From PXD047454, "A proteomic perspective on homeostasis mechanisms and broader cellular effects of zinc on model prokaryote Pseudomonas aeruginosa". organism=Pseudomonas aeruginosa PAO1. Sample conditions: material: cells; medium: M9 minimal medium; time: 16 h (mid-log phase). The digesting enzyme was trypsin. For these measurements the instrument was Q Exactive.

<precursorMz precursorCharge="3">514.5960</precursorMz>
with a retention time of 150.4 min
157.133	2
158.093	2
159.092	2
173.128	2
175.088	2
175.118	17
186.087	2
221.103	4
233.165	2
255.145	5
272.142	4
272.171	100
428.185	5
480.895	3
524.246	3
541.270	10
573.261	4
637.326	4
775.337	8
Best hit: NAQNILLAMADDPR (near certain)
Mods: none; Formula: C64H108N20O22S; Theoretical neutral mass: 1540.7668 Da; Intensity explained: 88%; Bond coverage: 7 of 13; From protein: Small-conductance mechanosensitive channel (PA4394, Q9HW12); Position in protein: 195-208; Measured neutral mass: 1540.766 Da
Peaks accounted for:
m/z 158.093: a2
m/z 175.118: y1
m/z 186.087: b2
m/z 255.145: y2-NH3
m/z 272.171: y2
m/z 428.185: b4
m/z 524.246: b5-NH3
m/z 541.270: b5
m/z 573.261: y5
m/z 637.326: b6-NH3
m/z 775.337: y7